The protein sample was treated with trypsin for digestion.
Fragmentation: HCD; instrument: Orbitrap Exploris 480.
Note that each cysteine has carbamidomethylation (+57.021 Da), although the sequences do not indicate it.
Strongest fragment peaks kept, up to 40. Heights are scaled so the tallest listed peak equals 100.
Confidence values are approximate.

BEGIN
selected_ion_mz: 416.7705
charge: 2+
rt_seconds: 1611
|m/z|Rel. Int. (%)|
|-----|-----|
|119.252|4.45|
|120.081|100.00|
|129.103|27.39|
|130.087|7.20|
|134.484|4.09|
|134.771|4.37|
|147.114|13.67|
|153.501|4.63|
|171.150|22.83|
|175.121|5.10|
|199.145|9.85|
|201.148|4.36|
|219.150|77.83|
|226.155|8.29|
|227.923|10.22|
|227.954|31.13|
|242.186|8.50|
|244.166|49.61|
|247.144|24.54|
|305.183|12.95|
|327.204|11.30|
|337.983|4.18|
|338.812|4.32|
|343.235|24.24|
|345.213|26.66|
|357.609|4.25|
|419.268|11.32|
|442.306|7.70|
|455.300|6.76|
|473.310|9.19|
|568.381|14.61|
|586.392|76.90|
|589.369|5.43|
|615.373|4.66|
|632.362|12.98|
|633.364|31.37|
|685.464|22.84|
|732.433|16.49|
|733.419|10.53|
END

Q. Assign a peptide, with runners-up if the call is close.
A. FVLKTPK
How sure: almost certain

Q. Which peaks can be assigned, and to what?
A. imm. F 120.08; y1-H2O 129.10; y1-NH3 130.09; y1 147.11; a2 219.15; y2-H2O 226.16; LK internal 242.19; y2 244.17; b2 247.14; y3-H2O 327.20; y6^2 343.24; y3 345.21; VLKT internal 442.31; y4-H2O 455.30; y4 473.31; y5-H2O 568.38; y5 586.39; b5 589.37; y6 685.46